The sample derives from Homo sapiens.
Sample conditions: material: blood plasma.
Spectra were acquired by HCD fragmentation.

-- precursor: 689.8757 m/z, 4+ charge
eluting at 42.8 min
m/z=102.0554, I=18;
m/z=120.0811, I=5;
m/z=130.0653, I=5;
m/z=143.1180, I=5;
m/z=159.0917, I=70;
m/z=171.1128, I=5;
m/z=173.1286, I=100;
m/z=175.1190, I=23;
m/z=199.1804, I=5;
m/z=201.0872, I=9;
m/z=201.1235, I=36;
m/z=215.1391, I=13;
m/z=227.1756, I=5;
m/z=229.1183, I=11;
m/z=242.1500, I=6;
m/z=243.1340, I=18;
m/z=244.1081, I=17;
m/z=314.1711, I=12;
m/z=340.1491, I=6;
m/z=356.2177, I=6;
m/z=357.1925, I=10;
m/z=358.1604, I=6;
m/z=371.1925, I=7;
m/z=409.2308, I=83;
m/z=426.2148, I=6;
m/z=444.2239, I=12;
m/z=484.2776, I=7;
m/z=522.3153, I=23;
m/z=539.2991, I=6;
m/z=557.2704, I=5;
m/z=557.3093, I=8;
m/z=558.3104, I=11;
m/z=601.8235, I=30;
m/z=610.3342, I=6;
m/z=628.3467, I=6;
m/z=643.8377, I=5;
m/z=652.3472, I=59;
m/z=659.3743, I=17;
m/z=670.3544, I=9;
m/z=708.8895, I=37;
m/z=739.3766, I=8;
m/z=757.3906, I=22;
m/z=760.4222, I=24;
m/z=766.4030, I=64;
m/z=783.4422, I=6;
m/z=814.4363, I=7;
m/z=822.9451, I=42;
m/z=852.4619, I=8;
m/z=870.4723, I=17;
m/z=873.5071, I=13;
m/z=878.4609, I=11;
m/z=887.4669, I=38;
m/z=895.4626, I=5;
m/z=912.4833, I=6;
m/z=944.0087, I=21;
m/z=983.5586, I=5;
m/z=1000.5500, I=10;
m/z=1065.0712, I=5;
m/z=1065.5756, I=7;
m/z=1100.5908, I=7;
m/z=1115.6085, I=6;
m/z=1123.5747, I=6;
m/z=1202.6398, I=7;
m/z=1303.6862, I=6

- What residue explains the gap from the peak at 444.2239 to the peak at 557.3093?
  Difference 113.0854, in line with leucine or isoleucine (L/I) (residue mass 113.0841).

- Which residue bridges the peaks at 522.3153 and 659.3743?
  The gap equals 137.0590 and corresponds to histidine (H), which has a residue mass of 137.0589.

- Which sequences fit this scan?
  SLWGLAELLELDLTSNQLTHLPHR
P(correct): 0.99

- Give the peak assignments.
  173.13 -> a2+; 409.23 -> y3+; 159.09 -> imm(W); 766.40 -> y13++; 652.35 -> y11++; 822.95 -> y14++; 887.47 -> y15++; 708.89 -> y12++; 201.12 -> b2+; 601.82 -> y10++; 760.42 -> y6+; 175.12 -> y1+; 522.32 -> y4+; 757.39 -> b7+; 944.01 -> y16++; 243.13 -> internal EL; 102.06 -> imm(E); 870.47 -> b8+; 659.37 -> y5+; 244.11 -> internal WG; 215.14 -> internal LT; 873.51 -> y7+; 314.17 -> internal LAE; 444.22 -> b4+; 229.12 -> internal LD; 878.46 -> y15-H2O++; 558.31 -> y9++; 1000.55 -> y17++; 357.19 -> internal LWG; 201.09 -> internal AE; 739.38 -> b7-H2O+; 852.46 -> b8-H2O+; 557.31 -> b5+; 1202.64 -> y10+; 1065.58 -> y18++ isotope; 1100.59 -> y19++; 814.44 -> y14-NH3++; 371.19 -> internal GLAE; 356.22 -> internal ELL; 610.33 -> b6-H2O+; 242.15 -> internal QL; 539.30 -> b5-H2O+; 340.15 -> internal ELD-H2O; 358.16 -> internal ELD; 1115.61 -> y9+; 426.21 -> b4-H2O+; 628.35 -> b6+; 1303.69 -> y11+; 143.12 -> internal GL-CO; 227.18 -> internal LL; 643.84 -> y11-NH3++; 171.11 -> internal GL; 1065.07 -> y18++; 983.56 -> b9+; 199.18 -> internal LL-CO